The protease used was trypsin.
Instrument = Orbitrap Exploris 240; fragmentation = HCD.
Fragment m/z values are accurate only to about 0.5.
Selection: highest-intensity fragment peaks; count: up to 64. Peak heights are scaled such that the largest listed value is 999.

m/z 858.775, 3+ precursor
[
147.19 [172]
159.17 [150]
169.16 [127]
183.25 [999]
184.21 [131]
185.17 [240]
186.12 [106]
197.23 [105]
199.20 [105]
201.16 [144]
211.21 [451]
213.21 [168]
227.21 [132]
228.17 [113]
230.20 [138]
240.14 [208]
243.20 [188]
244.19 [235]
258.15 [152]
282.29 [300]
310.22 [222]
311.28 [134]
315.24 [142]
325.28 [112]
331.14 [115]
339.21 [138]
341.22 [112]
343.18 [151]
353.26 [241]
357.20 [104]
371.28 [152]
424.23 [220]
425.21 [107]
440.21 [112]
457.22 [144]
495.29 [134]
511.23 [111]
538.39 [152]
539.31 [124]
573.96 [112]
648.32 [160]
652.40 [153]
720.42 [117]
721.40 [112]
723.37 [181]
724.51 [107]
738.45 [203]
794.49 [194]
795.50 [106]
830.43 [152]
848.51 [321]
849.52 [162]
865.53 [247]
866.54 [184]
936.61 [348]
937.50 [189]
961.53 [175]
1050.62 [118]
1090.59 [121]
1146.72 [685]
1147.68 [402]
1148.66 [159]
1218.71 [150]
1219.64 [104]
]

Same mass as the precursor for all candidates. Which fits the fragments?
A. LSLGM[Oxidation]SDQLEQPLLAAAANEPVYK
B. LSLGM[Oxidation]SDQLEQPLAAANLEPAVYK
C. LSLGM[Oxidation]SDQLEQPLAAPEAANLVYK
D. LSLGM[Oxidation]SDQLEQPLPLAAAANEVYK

Chosen: D (LSLGM[Oxidation]SDQLEQPLPLAAAANEVYK).

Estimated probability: 98%
Peak annotations: 147.19 y1+, 183.25 b2-H2O+, 201.16 b2+, 310.22 y2+, 353.26 b4-H2O+, 371.28 b4+, 538.39 y4+, 573.96 y11++, 652.40 y5+, 720.42 b7+, 723.37 y6+, 724.51 y6+ 13C, 794.49 y7+, 795.50 y7+ 13C, 830.43 b8-H2O+, 848.51 b8+, 849.52 b8+ 13C, 865.53 y8+, 936.61 y9+, 937.50 y9+ 13C, 961.53 b9+, 1090.59 b10+, 1146.72 y11+, 1147.68 y11+ 13C, 1218.71 b11+, 1219.64 b11+ 13C